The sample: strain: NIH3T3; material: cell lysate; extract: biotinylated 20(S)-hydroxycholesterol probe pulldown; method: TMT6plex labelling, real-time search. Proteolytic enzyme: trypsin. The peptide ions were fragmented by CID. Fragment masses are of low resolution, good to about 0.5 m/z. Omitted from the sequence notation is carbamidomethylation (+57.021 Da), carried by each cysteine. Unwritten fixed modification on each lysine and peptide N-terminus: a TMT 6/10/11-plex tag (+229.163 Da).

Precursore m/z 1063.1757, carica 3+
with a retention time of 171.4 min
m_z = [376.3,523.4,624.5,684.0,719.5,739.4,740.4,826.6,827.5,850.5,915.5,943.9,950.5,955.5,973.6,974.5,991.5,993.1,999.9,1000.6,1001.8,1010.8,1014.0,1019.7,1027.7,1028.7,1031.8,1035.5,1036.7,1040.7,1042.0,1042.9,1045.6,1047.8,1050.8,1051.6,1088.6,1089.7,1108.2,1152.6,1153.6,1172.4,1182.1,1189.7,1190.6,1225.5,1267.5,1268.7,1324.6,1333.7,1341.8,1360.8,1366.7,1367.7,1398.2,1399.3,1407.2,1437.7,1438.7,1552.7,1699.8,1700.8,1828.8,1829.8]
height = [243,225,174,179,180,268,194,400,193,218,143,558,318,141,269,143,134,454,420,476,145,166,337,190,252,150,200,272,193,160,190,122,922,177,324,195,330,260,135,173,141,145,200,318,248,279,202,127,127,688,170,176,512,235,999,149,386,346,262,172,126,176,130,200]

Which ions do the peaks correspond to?
y1 at 376.3, y2 at 523.4, y3 at 624.5, y4 at 739.4, y5 at 826.6, y6 at 973.6, y7 at 1088.6, y8 at 1189.7, y21(2+) at 1341.8, b7 at 1152.6, b8 at 1267.5, b9 at 1366.7, b9(2+) at 684.0, b10 at 1437.7, b10(2+) at 719.5, b11 at 1552.7, b12 at 1699.8, b12(2+) at 850.5, b13 at 1828.8, b14(2+) at 943.9, b15(2+) at 999.9, b16(2+) at 1050.8, b17(2+) at 1108.2, b19(2+) at 1225.5, y6-18 at 955.5, y5+i at 827.5, y6+i at 974.5, y7+i at 1089.7, b7+i at 1153.6, y8+i at 1190.6, b8+i at 1268.7, b9+i at 1367.7, b10+i at 1438.7

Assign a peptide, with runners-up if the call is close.
IYDCELEDVADFEGLTDFSDTFK (0.99)

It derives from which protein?
Myoferlin (Myof, Q69ZN7), residues 1467 to 1489.